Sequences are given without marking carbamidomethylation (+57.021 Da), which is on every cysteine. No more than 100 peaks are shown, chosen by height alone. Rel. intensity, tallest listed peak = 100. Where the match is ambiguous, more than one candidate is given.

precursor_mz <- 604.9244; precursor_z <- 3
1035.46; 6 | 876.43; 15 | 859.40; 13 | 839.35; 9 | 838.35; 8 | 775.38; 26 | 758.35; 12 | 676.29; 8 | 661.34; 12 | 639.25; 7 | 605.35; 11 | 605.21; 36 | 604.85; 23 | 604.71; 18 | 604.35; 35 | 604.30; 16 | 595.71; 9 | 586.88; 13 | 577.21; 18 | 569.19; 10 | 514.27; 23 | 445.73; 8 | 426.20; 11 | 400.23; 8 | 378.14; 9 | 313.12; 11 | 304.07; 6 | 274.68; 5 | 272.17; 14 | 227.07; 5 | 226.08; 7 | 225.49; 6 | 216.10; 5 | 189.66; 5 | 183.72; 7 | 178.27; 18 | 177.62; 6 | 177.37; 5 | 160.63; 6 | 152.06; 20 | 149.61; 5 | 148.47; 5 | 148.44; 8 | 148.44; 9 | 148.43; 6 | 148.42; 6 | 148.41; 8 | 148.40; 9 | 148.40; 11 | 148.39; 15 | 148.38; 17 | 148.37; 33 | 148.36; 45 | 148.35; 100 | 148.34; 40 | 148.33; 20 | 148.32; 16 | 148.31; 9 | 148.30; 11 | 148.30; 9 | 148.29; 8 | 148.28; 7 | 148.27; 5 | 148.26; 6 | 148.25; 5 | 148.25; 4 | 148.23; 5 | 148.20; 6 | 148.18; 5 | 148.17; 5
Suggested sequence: NES(ph)ISYYTNFNQPR
Probability: 60%
Competing matches: NESIS(ph)YYTNFNQPR 35%
Same sequence; the site is what is uncertain.
Precursor neutral mass: 1811.751 Da
Matched peaks (best match):
775.38  y6
514.27  y4
876.43  y7
272.17  y2
859.40  y7-NH3
758.35  y6-NH3
661.34  y5
426.20  b4-H3PO4
313.12  b3-H3PO4
839.35  b7-H3PO4
676.29  b6-H3PO4
400.23  y3
226.08  b2-H2O
216.10  a2
227.07  b2-NH3

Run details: Species in the dataset: Saccharomyces cerevisiae and Homo sapiens. Sample conditions: extract: phosphopeptides (Fe(III)-IMAC enrichment). Analysis was carried out on Orbitrap Fusion Lumos.